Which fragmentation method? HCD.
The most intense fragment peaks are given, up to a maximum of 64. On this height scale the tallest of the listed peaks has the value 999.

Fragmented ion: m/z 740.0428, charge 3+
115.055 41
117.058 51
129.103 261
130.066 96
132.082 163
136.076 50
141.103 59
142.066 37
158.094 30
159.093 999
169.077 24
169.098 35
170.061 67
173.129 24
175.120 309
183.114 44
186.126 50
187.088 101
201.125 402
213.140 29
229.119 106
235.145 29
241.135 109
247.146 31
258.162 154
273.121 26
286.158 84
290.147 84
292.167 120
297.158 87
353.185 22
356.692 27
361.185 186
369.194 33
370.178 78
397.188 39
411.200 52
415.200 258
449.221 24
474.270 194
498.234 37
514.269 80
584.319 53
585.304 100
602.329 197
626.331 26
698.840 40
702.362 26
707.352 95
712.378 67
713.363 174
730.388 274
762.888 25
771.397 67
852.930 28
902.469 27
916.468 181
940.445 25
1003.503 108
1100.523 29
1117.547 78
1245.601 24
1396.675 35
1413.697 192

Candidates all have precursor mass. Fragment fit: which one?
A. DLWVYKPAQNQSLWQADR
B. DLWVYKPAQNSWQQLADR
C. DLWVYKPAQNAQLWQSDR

Choice B (DLWVYKPAQNSWQQLADR).

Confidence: firm
Assignments: y1+ +R at 175.120; y2+ +D at 290.147; y3+ +A at 361.185; y4+ +L at 474.270; y5+ +Q at 602.329; y6+ +Q at 730.388; y7+ +W at 916.468; y8+ +S at 1003.503; y9+ +N at 1117.547; y10+ +Q at 1245.601; y12+ +PA at 1413.697; y12++ at 707.352; y13++ +K at 771.397; y14++ +Y at 852.930; b2+ +DL at 229.119; b3+ +W at 415.200; b4+ +V at 514.269; y1-NH3+ at 158.094; y2-NH3+ at 273.121; y5-H2O+ at 584.319; y5-NH3+ at 585.304; y6-H2O+ at 712.378; y6-NH3+ at 713.363; y6-H2O++ at 356.692; y9-NH3+ at 1100.523; y12-NH3+ at 1396.675; y12-NH3++ at 698.840; y13-NH3++ at 762.888; b3-H2O+ at 397.188; a2+ at 201.125; internal-PA-CO at 141.103; internal-PA at 169.098; internal-WV-CO at 258.162; internal-WV at 286.158; internal-YK at 292.167; internal-PAQ at 297.158; internal-PAQN at 411.200; internal-WVY at 449.221; internal-PAQNS at 498.234; imm Y at 136.076; imm W at 159.093